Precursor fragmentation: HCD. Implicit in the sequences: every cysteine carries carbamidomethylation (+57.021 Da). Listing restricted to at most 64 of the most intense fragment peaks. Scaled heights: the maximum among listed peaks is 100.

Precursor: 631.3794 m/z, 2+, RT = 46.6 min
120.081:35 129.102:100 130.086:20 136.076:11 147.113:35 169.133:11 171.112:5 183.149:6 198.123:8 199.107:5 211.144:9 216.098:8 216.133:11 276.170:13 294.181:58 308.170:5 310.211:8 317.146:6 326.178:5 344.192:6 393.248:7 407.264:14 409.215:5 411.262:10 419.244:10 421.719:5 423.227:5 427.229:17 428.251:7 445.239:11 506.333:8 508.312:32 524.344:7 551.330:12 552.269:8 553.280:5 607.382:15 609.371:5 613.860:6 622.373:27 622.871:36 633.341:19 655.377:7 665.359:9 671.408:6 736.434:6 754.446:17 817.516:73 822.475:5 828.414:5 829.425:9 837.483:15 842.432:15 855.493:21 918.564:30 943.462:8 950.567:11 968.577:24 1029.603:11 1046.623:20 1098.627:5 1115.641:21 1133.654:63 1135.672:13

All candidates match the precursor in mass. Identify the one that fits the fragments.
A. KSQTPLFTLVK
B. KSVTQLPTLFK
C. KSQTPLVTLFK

Option: C; peptide: KSQTPLVTLFK. The counts of b and y ions that match are 11 for A, 12 for B and 18 for C.

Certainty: 99%
Identified fragments: y1-H2O = 129.102, y7 = 817.516, y10 = 1133.654, y2 = 294.181, precursor-NH3²⁺ = 622.871, y1 = 147.113, Imm-F = 120.081, y4 = 508.312, y8 = 918.564, precursor-H2O²⁺ = 622.373, b9 = 968.577, b8 = 855.493, b10 = 1115.641, y1-NH3 = 130.086, y9 = 1046.623, b7 = 754.446, b4-H2O = 427.229, b8-H2O = 837.483, y5 = 607.382, y3 = 407.264, y2-H2O = 276.170, b4 = 445.239, b2 = 216.133, b9-H2O = 950.567, y9-NH3 = 1029.603, b8-H2O²⁺ = 419.244, int TPLV = 411.262, int PL = 211.144, b2-H2O = 198.123, int SQ = 216.098, int PLV = 310.211, b6 = 655.377, int PLVTL = 524.344, b8²⁺ = 428.251, int SQT = 317.146, int PL-CO = 183.149, b7-H2O = 736.434, int PLVTLF = 671.408, b3 = 344.192, b10-NH3 = 1098.627, b3-H2O = 326.178, b2-NH3 = 199.107